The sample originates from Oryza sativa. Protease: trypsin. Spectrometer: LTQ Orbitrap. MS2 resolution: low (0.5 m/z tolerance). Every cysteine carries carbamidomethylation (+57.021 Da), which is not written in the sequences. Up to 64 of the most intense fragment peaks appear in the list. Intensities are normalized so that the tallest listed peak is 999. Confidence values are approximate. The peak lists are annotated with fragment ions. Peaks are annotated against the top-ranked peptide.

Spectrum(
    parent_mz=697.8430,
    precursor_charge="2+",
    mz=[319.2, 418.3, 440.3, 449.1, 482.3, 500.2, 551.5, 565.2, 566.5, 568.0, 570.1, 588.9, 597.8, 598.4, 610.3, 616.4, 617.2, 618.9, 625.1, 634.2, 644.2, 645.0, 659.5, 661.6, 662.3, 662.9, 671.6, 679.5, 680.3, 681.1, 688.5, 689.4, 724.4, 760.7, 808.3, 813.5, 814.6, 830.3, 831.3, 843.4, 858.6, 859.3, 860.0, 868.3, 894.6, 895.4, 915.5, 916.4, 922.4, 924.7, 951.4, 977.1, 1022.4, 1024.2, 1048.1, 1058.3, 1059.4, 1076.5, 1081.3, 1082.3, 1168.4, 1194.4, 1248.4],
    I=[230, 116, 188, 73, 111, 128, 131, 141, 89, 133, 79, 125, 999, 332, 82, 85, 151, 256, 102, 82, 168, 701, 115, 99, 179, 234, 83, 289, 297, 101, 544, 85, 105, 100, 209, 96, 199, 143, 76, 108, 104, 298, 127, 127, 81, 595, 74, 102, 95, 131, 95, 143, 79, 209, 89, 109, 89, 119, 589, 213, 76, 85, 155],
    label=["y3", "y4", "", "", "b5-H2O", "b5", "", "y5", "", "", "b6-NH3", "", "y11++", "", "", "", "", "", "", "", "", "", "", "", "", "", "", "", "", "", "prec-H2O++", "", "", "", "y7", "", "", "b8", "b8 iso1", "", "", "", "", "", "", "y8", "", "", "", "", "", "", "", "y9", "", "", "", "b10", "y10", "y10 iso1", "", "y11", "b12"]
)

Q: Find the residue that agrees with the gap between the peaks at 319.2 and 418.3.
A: Here the gap is 99.1, a match for valine (V) with its residue mass of 99.1.

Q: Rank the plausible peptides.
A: SLLGESNEFVGDK
Conf.: secure